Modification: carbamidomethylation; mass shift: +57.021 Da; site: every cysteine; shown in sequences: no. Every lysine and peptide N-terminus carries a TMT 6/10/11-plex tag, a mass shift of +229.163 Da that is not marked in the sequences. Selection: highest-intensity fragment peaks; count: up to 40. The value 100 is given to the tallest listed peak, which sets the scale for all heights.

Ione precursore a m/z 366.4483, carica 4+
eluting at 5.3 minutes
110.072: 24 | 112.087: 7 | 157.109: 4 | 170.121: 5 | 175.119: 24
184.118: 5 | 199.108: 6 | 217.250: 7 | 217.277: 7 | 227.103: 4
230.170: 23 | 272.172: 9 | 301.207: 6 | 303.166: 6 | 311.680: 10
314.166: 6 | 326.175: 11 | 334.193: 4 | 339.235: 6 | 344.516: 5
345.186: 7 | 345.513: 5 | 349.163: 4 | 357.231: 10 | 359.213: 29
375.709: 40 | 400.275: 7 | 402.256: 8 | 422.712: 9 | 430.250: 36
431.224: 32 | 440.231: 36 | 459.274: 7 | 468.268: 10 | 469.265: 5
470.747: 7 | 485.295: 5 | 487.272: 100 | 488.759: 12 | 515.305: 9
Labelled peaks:
175.119,y1 +R
272.172,y2 +P
485.295,y4 +GR
311.680,y5++ +H
375.709,y7++ +GA
440.231,y8++ +E
488.759,y9++ +P
326.175,y9+++
359.213,b1 +E
430.250,b2 +A
487.272,b3 +G
157.109,y1-H2O
468.268,y4-NH3
303.166,y5-NH3++
431.224,y8-H2O++
469.265,b3-H2O
402.256,a2
459.274,a3
199.108,internal PE-CO
227.103,internal PE
110.072,Imm-H
112.087,Imm-R-NH3
230.170,whole tag
First choice: EAGPEGAHGRPR
P(correct): 99%
Modifications: only the fixed ones | Chemical formula: C58[13C]4H100N21[15N]O19 | Calculated monoisotopic mass: 1461.7640 Da

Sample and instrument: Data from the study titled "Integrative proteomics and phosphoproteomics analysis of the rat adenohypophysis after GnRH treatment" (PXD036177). Material from Rattus norvegicus was analysed. Conditions of this sample: material: adenohypophysis; multiplexed conditions: negative control and GnRH (gonadorelin) treated. Enzyme used for proteolysis: trypsin. Which instrument and fragmentation? Q Exactive HF and HCD.